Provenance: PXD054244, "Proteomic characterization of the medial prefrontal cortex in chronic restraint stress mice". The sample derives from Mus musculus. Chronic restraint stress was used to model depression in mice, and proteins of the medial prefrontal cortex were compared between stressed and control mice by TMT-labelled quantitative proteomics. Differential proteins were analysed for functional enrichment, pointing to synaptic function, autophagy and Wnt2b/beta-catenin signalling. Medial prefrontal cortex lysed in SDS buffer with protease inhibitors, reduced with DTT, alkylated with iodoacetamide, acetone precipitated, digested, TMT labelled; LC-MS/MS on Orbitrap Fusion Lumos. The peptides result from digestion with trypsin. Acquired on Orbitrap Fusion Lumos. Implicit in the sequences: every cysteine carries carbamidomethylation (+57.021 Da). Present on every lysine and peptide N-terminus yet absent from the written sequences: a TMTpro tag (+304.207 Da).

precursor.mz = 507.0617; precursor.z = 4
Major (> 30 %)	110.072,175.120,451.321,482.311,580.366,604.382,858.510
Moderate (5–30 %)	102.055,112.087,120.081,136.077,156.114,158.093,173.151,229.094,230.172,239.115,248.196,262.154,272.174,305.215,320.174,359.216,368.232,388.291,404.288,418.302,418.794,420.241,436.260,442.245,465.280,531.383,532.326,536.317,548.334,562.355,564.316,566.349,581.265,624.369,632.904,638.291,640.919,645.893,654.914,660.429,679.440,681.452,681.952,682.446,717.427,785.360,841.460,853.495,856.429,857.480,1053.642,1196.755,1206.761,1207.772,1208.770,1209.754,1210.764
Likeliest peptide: LLEKDTHEK
Match confidence: 0.99
Elemental formula: C72[13C]21H156N16[15N]6O26
Monoisotopic mass: 2024.2088 Da
Share of listed intensity explained: 35%
Cleavages seen: 7 of 8
Organism: Mus musculus
Annotation: 451.321 y1 +K, 580.366 y2 +E, 717.427 y3 +H, 359.216 y3 2+, 418.302 b1 +L, 531.383 b2 +L, 660.429 b3 +E, 1207.772 b5 +KD, 604.382 b5 2+, 654.914 b6 2+ +T, 562.355 y2-H2O, 645.893 b6-H2O 2+, 102.055 imm. E, 110.072 imm. H, 305.215 intact tag, 1208.770 b5 iso1